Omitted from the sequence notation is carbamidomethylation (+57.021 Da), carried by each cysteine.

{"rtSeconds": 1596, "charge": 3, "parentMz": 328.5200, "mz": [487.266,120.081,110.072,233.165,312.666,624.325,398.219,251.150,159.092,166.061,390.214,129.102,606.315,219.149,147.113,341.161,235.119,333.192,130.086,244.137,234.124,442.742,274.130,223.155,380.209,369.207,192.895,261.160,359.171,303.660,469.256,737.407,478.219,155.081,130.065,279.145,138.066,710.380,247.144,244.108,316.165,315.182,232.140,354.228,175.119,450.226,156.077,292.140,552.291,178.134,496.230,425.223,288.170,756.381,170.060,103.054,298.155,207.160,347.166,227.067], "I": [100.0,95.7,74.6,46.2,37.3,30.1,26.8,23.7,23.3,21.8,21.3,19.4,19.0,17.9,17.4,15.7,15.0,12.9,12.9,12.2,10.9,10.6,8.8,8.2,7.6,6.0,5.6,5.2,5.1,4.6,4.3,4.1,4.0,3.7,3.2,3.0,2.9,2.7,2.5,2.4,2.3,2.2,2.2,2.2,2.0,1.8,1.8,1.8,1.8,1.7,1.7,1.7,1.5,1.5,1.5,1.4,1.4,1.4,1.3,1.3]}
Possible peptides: {"VFIHPGWK": "firm"}
Mods: none; Formula: C50H70N12O9; Mass error: -0.7 ppm; Protein match: Complement C1s subcomponent (C1S, P09871); Residues: 508-515; Observed mass: 982.538 Da
Ion assignments: 110.072 (immonium H); 120.081 (immonium F); 129.102 (y1-H2O); 130.086 (y1-NH3); 147.113 (y1); 155.081 (int. PG); 159.092 (immonium W); 219.149 (a2); 223.155 (int. IH-CO); 233.165 (int. FI-CO); 235.119 (int. HP); 244.108 (int. GW); 244.137 (y4 2+); 247.144 (b2); 251.150 (int. IH); 261.160 (int. FI); 292.140 (int. HPG); 312.666 (y5 2+); 315.182 (y2-H2O); 316.165 (y2-NH3); 333.192 (y2); 341.161 (int. PGW); 369.207 (y6 2+); 390.214 (y3); 398.219 (int. FIH); 442.742 (y7 2+); 469.256 (y4-H2O); 478.219 (int. HPGW); 487.266 (y4); 624.325 (y5); 737.407 (y6)

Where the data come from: The specimen is from Homo sapiens. Sample conditions: material: blood plasma. Precursor fragmentation: HCD.